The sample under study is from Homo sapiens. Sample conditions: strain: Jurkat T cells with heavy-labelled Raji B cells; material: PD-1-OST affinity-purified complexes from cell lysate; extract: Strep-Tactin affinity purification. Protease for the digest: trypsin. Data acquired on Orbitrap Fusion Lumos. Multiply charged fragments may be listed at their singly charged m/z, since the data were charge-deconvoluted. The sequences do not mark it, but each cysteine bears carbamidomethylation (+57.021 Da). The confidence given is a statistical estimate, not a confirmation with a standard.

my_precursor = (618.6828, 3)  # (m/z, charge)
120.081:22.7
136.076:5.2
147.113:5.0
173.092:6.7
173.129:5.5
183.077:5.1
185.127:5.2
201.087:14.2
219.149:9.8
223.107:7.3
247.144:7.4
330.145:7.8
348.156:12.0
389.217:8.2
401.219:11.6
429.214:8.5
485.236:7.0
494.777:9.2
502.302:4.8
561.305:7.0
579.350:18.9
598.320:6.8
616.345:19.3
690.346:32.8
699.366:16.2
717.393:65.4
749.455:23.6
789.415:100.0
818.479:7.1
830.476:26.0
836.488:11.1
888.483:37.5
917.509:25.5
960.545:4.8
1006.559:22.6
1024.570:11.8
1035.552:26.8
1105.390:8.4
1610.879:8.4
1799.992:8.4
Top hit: R(+10)LIADLGSTSITNLGFR(+10)
How sure: very strong, 99%
Mods: a heavy SILAC label on R1 and a heavy SILAC label on R17
Precursor error: -0.4 ppm
Intensity explained: 42%
Bonds covered: 10 of 16
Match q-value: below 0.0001
Ion assignments: 717.393 y6+ | 830.476 y7+ | 917.509 y8+ | 749.455 b7+ | 120.081 Imm-F | 1006.559 b10-H2O+ | 616.345 y5+ | 579.350 b5+ | 1024.570 b10+ | 836.488 b8+ | 389.217 y3+ | 818.479 b8-H2O+ | 185.127 y1+ | 502.302 y4+